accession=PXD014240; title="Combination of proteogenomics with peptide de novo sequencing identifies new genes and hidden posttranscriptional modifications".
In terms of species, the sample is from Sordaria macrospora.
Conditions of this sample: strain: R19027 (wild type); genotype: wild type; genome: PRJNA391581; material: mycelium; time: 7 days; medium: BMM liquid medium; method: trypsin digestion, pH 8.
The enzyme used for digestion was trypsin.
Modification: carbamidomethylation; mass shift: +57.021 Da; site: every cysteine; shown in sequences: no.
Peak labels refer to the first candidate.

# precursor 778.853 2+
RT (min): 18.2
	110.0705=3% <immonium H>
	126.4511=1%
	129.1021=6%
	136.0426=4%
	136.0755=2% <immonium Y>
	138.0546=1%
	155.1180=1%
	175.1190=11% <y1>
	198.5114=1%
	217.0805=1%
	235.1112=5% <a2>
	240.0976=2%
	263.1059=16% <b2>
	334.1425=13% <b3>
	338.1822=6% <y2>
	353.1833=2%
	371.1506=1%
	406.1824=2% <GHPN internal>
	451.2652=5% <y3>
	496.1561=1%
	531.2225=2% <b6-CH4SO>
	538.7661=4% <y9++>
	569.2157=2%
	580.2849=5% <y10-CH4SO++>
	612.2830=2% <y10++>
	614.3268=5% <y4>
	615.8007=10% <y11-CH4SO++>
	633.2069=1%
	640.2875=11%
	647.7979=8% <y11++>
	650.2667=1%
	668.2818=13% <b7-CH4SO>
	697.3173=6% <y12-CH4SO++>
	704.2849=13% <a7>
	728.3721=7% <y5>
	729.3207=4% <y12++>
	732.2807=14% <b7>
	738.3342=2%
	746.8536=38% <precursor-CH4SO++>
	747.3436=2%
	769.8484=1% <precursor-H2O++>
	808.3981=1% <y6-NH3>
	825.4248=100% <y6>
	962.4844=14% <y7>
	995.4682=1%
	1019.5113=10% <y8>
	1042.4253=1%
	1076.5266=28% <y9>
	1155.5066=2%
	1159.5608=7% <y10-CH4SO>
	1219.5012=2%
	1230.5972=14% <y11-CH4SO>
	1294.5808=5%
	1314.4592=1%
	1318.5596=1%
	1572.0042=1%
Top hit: VM(diox)AM(ox)GGHPNYLYR [0.90]
Mods: dioxidation on M2 and oxidation on M4 | Molecular formula: C67H101N19O20S2 | Intensity explained: 87% | Bond coverage: 12 of 12 | From protein: Protein phosphatase PP2A regulatory subunit A (SMACR_01919, A0A8S8ZHQ9) | Position in protein: 485-497 | Observed mass: 1555.691 Da | Order taken from the database: none